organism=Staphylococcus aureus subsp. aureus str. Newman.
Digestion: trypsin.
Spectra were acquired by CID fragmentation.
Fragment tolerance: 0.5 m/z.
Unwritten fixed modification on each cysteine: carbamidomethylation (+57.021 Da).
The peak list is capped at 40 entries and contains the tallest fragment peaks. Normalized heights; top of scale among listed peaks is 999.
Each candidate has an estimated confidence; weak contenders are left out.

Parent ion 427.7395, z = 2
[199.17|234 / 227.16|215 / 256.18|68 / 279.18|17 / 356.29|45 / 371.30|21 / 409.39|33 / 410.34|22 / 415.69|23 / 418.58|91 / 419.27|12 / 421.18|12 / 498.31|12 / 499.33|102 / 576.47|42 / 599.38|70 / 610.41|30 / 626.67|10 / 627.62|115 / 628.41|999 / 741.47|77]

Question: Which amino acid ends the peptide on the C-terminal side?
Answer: K = lysine.

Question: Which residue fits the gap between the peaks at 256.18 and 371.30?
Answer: Delta = 115.12; match: aspartate (D) (residue mass 115.03).

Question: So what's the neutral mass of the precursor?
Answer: 853.464 Da. Working: subtract the proton mass 1.00728 from the m/z, then multiply by 2.

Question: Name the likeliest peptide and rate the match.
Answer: {"IIEAGDTK(+8)": 0.99}

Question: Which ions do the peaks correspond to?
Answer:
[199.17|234 a2 / 227.16|215 b2 / 256.18|68 y2 / 279.18|17 ? / 356.29|45 b3 / 371.30|21 y3 / 409.39|33 b4-H2O / 410.34|22 ? / 415.69|23 ? / 418.58|91 parent-H2O 2+ / 419.27|12 ? / 421.18|12 ? / 498.31|12 ? / 499.33|102 y5 / 576.47|42 ? / 599.38|70 b6 / 610.41|30 y6-H2O / 626.67|10 ? / 627.62|115 ? / 628.41|999 y6 / 741.47|77 y7]

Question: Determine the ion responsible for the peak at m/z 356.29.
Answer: You are looking at b3 at m/z 356.29, which corresponds to the first 3 residues (IIE), charge 1+.

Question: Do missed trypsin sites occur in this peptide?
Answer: No missed sites.

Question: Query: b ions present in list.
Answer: b2, b3 and b6.